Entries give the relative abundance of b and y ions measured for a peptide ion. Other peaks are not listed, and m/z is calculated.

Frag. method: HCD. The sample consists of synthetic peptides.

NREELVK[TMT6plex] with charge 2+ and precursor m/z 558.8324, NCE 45
(271.151, 260) <b2>
(376.276, 999) <y1>
(400.194, 120) <b3>
(475.344, 450) <y2>
(529.237, 330) <b4>
(588.428, 370) <y3>
(642.321, 160) <b5>
(717.471, 170) <y4>
(741.389, 190) <b6>
(846.513, 120) <y5>

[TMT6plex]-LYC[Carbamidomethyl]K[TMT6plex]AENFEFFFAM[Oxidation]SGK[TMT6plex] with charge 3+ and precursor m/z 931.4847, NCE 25
(343.254, 77) <b1>
(376.276, 154) <y1>
(433.297, 307) <y2>
(520.329, 384) <y3>
(612.347, 230) <b6²⁺>
(667.365, 384) <y4>
(669.368, 154) <b7²⁺>
(738.402, 461) <y5>
(742.902, 230) <b8²⁺>
(807.424, 692) <b9²⁺>
(880.958, 768) <b10²⁺>
(885.470, 461) <y6>
(954.492, 999) <b11²⁺>
(1028.026, 845) <b12²⁺>
(1032.539, 230) <y7>
(1063.545, 845) <b13²⁺>
(1064.053, 615) <y14²⁺>
(1137.062, 384) <b14²⁺>
(1179.607, 230) <y8>
(1180.578, 307) <b15²⁺>
(1225.600, 154) <y16²⁺>
(1308.650, 77) <y9>

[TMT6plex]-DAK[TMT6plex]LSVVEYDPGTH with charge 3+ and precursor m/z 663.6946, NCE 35
(156.077, 999) <y1>
(257.124, 190) <y2>
(314.146, 90) <y3>
(345.197, 90) <b1>
(387.250, 50) <b3²⁺>
(411.199, 669) <y4>
(416.234, 20) <b2>
(443.792, 60) <b4²⁺>
(487.308, 190) <b5²⁺>
(536.842, 230) <b6²⁺>
(586.376, 160) <b7²⁺>
(650.897, 200) <b8²⁺>
(732.429, 40) <b9²⁺>
(773.492, 10) <b3>
(789.943, 380) <b10²⁺>
(866.980, 10) <b12²⁺>
(973.608, 10) <b5>
(1072.677, 10) <b6>

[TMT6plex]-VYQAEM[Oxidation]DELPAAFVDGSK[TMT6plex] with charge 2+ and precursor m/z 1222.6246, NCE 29
(329.239, 222) <b1>
(376.276, 111) <y1>
(463.308, 74) <y2>
(492.302, 148) <b2>
(520.329, 814) <y3>
(620.361, 259) <b3>
(635.356, 222) <y4>
(691.398, 185) <b4>
(734.425, 148) <y5>
(820.440, 259) <b5>
(881.493, 185) <y6>
(952.530, 111) <y7>
(967.476, 37) <b6>
(1082.503, 185) <b7>
(1120.620, 999) <y9>
(1211.545, 222) <b8>
(1233.704, 185) <y10>
(1324.629, 481) <b9>
(1362.747, 259) <y11>
(1477.774, 111) <y12>
(1492.719, 37) <b11>
(1563.756, 37) <b12>
(1753.852, 37) <y14>
(1824.889, 37) <y15>
(1924.920, 111) <b15>

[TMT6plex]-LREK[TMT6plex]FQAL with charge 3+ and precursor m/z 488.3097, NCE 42
(132.102, 999) <y1>
(203.139, 406) <y2>
(250.181, 281) <b2²⁺>
(314.703, 125) <b3²⁺>
(331.198, 468) <y3>
(343.254, 468) <b1>
(493.332, 125) <b4²⁺>
(499.355, 94) <b2>
(560.837, 250) <y7²⁺>
(566.866, 780) <b5²⁺>
(628.398, 531) <b3>
(630.895, 312) <b6²⁺>
(835.524, 62) <y5>
(964.567, 94) <y6>

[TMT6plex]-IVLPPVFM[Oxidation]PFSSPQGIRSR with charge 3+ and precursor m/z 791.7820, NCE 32
(175.119, 80) <y1>
(262.151, 70) <y2>
(294.682, 50) <y5²⁺>
(343.254, 460) <b1>
(407.238, 160) <y7²⁺>
(418.252, 20) <y3>
(442.323, 450) <b2>
(450.754, 90) <y8²⁺>
(494.270, 30) <y9²⁺>
(555.407, 999) <b3>
(616.331, 310) <y11²⁺>
(652.460, 30) <b4>
(689.848, 50) <y12²⁺>
(763.383, 50) <y13²⁺>
(813.469, 80) <y7>
(848.581, 390) <b6>
(861.443, 30) <y15²⁺>
(900.501, 50) <y8>
(909.970, 220) <y16²⁺>
(966.512, 80) <y17²⁺>
(987.533, 40) <y9>
(995.649, 120) <b7>
(1016.046, 160) <y18²⁺>
(1100.114, 20) <b18²⁺>
(1142.684, 60) <b8>
(1231.654, 110) <y11>

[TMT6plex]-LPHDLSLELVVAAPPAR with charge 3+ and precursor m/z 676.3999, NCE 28
(289.187, 37) <b3²⁺>
(343.254, 37) <b1>
(346.700, 166) <b4²⁺>
(403.242, 92) <b5²⁺>
(440.262, 462) <y4>
(446.758, 148) <b6²⁺>
(503.300, 55) <b7²⁺>
(511.299, 370) <y5>
(567.821, 999) <b8²⁺>
(582.336, 462) <y6>
(624.363, 888) <b9²⁺>
(673.898, 407) <b10²⁺>
(681.404, 537) <y7>
(723.432, 148) <b11²⁺>
(758.950, 55) <b12²⁺>
(780.473, 222) <y8>
(893.557, 92) <y9>
(1022.599, 74) <y10>
(1134.636, 55) <b8>

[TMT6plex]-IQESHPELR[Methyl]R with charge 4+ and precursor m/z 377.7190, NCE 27
(175.119, 80) <y1>
(229.664, 280) <y3²⁺>
(274.496, 50) <y6³⁺>
(303.507, 150) <y7³⁺>
(342.711, 999) <y5²⁺>
(343.254, 170) <b1>
(411.241, 200) <y6²⁺>
(412.727, 60) <b5²⁺>
(445.252, 20) <b9³⁺>
(454.757, 210) <y7²⁺>
(458.320, 20) <y3>
(471.313, 160) <b2>
(519.278, 110) <y8²⁺>
(525.775, 80) <b7²⁺>
(583.307, 40) <y9²⁺>
(587.362, 10) <y4>
(600.355, 190) <b3>
(684.415, 20) <y5>
(687.387, 170) <b4>
(824.446, 10) <b5>